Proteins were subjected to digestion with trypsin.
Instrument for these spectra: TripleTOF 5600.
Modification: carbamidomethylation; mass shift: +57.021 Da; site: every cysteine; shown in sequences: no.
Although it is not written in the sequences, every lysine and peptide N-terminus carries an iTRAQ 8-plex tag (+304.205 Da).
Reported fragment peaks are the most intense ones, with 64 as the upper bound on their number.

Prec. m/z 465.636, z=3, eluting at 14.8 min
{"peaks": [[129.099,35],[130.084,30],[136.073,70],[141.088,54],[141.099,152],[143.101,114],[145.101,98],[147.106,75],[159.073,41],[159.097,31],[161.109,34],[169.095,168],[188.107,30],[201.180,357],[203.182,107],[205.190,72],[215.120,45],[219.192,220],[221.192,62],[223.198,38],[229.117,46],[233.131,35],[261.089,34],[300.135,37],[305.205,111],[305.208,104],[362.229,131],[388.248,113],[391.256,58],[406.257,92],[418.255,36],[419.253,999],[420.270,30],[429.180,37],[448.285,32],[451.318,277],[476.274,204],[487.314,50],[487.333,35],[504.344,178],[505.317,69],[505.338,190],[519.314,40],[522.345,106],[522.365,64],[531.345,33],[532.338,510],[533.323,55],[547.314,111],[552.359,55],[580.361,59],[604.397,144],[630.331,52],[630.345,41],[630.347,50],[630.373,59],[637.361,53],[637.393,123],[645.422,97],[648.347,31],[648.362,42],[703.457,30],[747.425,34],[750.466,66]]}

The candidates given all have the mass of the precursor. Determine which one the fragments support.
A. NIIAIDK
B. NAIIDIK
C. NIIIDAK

NIIIDAK, choice C. Series b and y, matched ions: 5 for A, 2 for B and 7 for C.

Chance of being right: 0.95
What each peak is:
mz,ion
391.256,a1
419.253,b1
451.318,y1
504.344,a2
505.338,y2-NH3
522.365,y2
532.338,b2
637.393,y3
645.422,b3
750.466,y4